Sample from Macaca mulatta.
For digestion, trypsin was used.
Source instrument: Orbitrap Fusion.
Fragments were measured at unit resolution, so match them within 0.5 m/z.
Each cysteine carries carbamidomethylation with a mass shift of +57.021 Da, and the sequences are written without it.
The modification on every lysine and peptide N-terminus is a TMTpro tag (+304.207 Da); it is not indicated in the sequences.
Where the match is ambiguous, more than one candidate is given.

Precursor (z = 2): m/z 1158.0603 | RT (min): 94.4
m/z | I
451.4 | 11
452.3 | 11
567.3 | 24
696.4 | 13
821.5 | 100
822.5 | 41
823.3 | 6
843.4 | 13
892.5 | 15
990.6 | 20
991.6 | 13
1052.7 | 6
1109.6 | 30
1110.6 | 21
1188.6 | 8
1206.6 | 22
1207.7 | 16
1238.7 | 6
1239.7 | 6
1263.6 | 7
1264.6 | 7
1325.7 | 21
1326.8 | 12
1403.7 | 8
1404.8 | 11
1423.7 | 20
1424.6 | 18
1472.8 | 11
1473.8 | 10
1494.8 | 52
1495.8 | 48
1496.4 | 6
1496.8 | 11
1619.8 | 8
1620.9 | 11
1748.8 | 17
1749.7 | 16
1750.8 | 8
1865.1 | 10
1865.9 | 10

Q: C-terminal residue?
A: That is lysine (K).

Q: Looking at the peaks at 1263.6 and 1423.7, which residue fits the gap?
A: The spacing comes out at 160.1. That corresponds to cysteine (C) with carbamidomethylation, residue mass 160.0.

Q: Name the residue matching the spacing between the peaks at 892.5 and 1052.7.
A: Observed 160.2, residue mass 160.0, matched to cysteine (C) with carbamidomethylation.

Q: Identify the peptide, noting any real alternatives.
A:
1. FDEFFSEGCAPGSEK	firm, 99%

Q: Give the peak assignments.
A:
m/z 821.5: y5
m/z 1494.8: b10
m/z 1495.8: b10 iso1
m/z 822.5: y5 iso1
m/z 1109.6: y8
m/z 567.3: b2
m/z 1206.6: b7
m/z 1325.7: y10
m/z 1110.6: y8 iso1
m/z 990.6: b5
m/z 1423.7: b9
m/z 1424.6: b9 iso1
m/z 1748.8: y13
m/z 1207.7: b7 iso1
m/z 1749.7: y13 iso1
m/z 892.5: y6
m/z 991.6: b5 iso1
m/z 843.4: b4
m/z 696.4: b3
m/z 1326.8: y10 iso1
m/z 1472.8: y11
m/z 1620.9: a12
m/z 451.4: y1
m/z 452.3: b1
m/z 1473.8: y11 iso1
m/z 1865.9: b14 iso1
m/z 1865.1: b14
m/z 1619.8: y12
m/z 1188.6: b7-H2O
m/z 1263.6: b8
m/z 1238.7: y9
m/z 1052.7: y7

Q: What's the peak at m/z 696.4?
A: Assignment for m/z 696.4: b3, i.e. the first 3 residues (FDE), charge 1+.